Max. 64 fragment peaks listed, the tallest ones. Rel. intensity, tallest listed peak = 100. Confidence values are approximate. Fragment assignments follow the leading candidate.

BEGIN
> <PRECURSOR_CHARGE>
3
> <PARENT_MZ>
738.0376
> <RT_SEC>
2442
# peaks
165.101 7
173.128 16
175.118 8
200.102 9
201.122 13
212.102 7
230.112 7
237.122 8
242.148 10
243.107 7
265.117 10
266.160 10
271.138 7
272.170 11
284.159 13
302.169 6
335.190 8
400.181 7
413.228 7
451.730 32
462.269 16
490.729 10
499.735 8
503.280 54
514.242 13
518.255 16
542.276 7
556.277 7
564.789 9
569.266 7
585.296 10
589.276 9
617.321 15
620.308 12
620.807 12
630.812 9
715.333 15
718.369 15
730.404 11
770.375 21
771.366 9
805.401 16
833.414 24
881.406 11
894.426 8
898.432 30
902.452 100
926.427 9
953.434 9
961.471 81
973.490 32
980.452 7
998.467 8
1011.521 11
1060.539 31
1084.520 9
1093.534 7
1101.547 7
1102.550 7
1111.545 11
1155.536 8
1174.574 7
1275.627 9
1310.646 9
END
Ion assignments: y3 = 335.190; y5 = 503.280; y7 = 718.369; y8 = 805.401; y9 = 902.452; y9 2+ = 451.730; y10 = 973.490; y11 = 1101.547; b2 = 266.160; b3 = 413.228; b9 = 998.467; b9 2+ = 499.735; b10 = 1111.545; b10 2+ = 556.277; b11 2+ = 620.308; b12 = 1310.646; y11-NH3 = 1084.520; y11-H2O 2+ = 542.276; b9-H2O = 980.452; b9-H2O 2+ = 490.729; b10-H2O = 1093.534; SL-CO internal = 173.128; QA internal = 200.102; SL internal = 201.122; TQ-H2O internal = 212.102; TQ internal = 230.112; LQ internal = 242.148; PSSQ internal = 400.181; b11 2+ 13C = 620.807; y11 13C = 1102.550
Call: HKFPTQDGSLQAPSSQPASTK
How sure: 99%
PTMs: none
Monoisotopic mass: 2211.0920 Da
Bonds covered: 10 of 20
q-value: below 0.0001
From protein: Elongation factor 1-beta (FARSB, A0A671XBF5)
Organism: Sparus aurata
Measured neutral mass: 2211.091 Da
Order not fixed by the main ion series: H1-K2, P4-S9, S15-Q16, P17-A18, S19-K21

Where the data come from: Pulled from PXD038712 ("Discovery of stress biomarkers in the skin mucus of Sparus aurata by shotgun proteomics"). The sample material stems from Sparus aurata. Skin mucus diluted, solubilised with DTT/EDTA buffer, cleaned up with a 2D clean-up kit, SP3 preparation, trypsin/LysC digestion; nanoLC C18 (50 cm) on Q Exactive, positive DDA top-10 HCD. Recorded for this sample: material: skin mucus; treatment: hypoxia. Proteolytic enzyme: trypsin. The experiment used Q Exactive as its mass spectrometer.